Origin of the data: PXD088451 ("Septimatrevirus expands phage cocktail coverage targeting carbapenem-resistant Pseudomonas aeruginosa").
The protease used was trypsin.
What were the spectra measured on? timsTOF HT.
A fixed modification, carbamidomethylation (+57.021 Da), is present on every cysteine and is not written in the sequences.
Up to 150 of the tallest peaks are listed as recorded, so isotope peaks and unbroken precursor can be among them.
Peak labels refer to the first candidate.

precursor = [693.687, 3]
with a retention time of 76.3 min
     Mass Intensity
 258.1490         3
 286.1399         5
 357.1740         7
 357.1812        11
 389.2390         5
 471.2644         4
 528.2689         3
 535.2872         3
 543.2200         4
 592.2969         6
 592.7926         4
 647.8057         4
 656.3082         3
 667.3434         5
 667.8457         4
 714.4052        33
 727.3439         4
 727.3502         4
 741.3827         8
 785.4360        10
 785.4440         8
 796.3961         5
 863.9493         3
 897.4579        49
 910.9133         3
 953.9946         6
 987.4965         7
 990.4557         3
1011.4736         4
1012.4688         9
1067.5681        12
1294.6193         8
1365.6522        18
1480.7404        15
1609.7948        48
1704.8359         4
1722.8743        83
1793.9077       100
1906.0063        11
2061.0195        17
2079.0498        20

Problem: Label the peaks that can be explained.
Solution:
m/z 389.2390: y3 +ELK
m/z 714.4052: y6 +PLD
m/z 785.4440: y7 +A
m/z 1067.5681: y10 +PGQ
m/z 667.3434: y12++ +HE
m/z 1480.7404: y13 +F
m/z 1609.7948: y14 +E
m/z 1722.8743: y15 +L
m/z 1793.9077: y16 +A
m/z 897.4579: y16++
m/z 953.9946: y17++ +L
m/z 286.1399: b3 +DGL
m/z 357.1740: b4 +A
m/z 1012.4688: b9
m/z 1294.6193: b12 +PGQ
m/z 647.8057: b12++
m/z 1365.6522: b13 +A
m/z 796.3961: y14-H2O++
m/z 1704.8359: y15-H2O
m/z 258.1490: a3
m/z 2079.0498: prec
m/z 543.2200: int EFHE
m/z 667.8457: y12++ isotope

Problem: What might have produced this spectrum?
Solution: DGLALEFHEPGQAPLDELK (secure)

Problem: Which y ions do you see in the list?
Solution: y3, y6, y7, y10, y12, y13, y14, y15, y16 and y17.

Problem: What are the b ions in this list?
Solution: b3, b4, b9, b12 and b13.